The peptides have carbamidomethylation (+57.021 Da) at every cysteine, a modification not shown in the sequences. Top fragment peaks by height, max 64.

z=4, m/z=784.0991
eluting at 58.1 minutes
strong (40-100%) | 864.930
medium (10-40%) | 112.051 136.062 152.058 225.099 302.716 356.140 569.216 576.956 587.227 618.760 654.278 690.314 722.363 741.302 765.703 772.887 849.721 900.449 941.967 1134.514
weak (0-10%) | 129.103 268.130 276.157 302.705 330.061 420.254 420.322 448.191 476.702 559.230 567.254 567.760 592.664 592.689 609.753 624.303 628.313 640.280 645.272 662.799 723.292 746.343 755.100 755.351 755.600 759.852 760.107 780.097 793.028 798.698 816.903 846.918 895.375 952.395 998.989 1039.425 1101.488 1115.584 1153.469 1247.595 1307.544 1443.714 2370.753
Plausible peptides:
  SHMSGSPGPGGSNT[Phospho]APSTPVIGGSDKPGMEEK, probability 0.98
PTMs: phosphorylation on T14; Formula: C125H202N37O51PS2; Error: +4.6 ppm; Matched intensity: 68%; Source protein: Extended synaptotagmin-2 (ESYT2, A0FGR8); Taxon: Homo sapiens
Peak labels: {"y2": 276.16, "y6": 690.31, "y11": 1134.51, "y11++": 567.76, "y12": 1247.60, "y12++": 624.30, "y14": 1443.71, "y14++": 722.36, "y15++": 772.89, "y17++": 864.93, "y17+++": 576.96, "y18++": 900.45, "y26+++": 849.72, "b2": 225.10, "b3": 356.14, "b6": 587.23, "b8": 741.30, "b10": 895.38, "b10++": 448.19, "b11": 952.40, "b11++": 476.70, "b12": 1039.43, "b13": 1153.47, "y1-H2O": 129.10, "y19-H3PO4++": 941.97, "y20-H3PO4++": 998.99, "b6-H2O": 569.22, "b8-H2O": 723.29, "b14-H3PO4++": 618.76, "b15-H3PO4": 1307.54, "b15-H3PO4++": 654.28, "a6": 559.23}

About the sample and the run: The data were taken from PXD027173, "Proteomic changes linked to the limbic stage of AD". Source organism: Homo sapiens. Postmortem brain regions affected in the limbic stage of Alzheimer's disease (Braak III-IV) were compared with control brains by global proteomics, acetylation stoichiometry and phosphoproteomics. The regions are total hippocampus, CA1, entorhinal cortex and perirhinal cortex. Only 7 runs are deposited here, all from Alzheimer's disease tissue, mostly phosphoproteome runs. The sample: material: brain tissue, perirhinal cortex; clinical group: Alzheimer's disease (Braak stage III-IV); extract: Fe(III)-IMAC phosphopeptide enrichment. Digestion: trypsin. The peptide ions were fragmented by HCD; the mass spectrometer was Q Exactive HF.